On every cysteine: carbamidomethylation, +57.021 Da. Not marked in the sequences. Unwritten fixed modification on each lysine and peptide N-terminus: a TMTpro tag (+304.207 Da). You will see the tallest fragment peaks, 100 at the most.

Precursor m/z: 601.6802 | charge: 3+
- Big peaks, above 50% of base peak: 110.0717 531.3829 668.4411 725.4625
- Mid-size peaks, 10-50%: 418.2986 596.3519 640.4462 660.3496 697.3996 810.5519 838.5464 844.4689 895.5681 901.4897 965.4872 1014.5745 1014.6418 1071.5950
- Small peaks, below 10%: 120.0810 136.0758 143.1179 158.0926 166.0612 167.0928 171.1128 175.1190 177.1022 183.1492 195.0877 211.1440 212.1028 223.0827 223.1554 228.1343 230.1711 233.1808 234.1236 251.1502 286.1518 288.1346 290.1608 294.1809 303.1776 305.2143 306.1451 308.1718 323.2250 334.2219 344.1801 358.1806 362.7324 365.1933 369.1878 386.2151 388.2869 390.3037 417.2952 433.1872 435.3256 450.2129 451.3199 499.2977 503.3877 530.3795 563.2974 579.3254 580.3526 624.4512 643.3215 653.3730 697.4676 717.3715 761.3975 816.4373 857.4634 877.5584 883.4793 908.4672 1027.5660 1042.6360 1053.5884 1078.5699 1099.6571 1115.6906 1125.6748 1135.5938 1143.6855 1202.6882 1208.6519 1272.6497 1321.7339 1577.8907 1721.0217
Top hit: ILHGLGFTPIM(+15.99)QR
Match confidence: 0.99
Chemical formula: C76[13C]7H136N20[15N]2O20S
Calculated monoisotopic mass: 1802.0198 Da
Precursor error: -0.5 ppm
Source protein: ATP-binding cassette sub-family F member 2 (ABCF2, A0A9F2REK7)
Residues: 86-98
Species: Python bivittatus
Precursor neutral mass: 1802.019 Da
Stretches of unproven order: none
Identified fragments: {"y1": 175.1190, "y2": 303.1776, "y3": 450.2129, "y4": 563.2974, "y5": 660.3496, "y6": 761.3975, "y7": 908.4672, "y8": 965.4872, "y9": 1078.5699, "y10": 1135.5938, "y11": 1272.6497, "b1": 418.2986, "b2": 531.3829, "b3": 668.4411, "b4": 725.4625, "b5": 838.5464, "b6": 895.5681, "b7": 1042.6360, "b8": 1143.6855, "y1-NH3": 158.0926, "y2-NH3": 286.1518, "y3-CH4SO": 386.2151, "y3-NH3": 433.1872, "y4-CH4SO": 499.2977, "y5-CH4SO": 596.3519, "y5-NH3": 643.3215, "y6-CH4SO": 697.3996, "y7-CH4SO": 844.4689, "y8-CH4SO": 901.4897, "y9-CH4SO": 1014.5745, "y10-CH4SO": 1071.5950, "y11-CH4SO": 1208.6519, "y12-CH4SO": 1321.7339, "b6-H2O": 877.5584, "b8-H2O": 1125.6748, "a1": 390.3037, "a2": 503.3877, "a3": 640.4462, "a4": 697.4676, "a5": 810.5519, "a7": 1014.6418, "a8": 1115.6906, "internal GL-CO": 143.1179, "internal HG-CO": 167.0928, "internal GL": 171.1128, "internal PI-CO": 183.1492, "internal HG": 195.0877, "internal PI": 211.1440, "internal LH-CO": 223.1554, "internal GLG": 228.1343, "internal LH": 251.1502, "internal GFT-H2O": 288.1346, "internal GFT": 306.1451, "internal LHG": 308.1718, "internal PIM(+15.99)": 358.1806, "internal HGLG": 365.1933, "immonium H": 110.0717, "immonium F": 120.0810, "intact tag": 305.2143}

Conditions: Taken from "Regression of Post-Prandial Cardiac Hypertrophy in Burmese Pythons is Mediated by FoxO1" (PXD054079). The sample was prepared from Python bivittatus. Sample details: material: heart ventricle tissue; mixed: pooled feeding timepoints (TMT multiplex). Proteolytic enzyme: trypsin. Instrument = Q Exactive HF-X. Processing: isotope clusters collapsed and converted to charge 1; other peaks left as measured.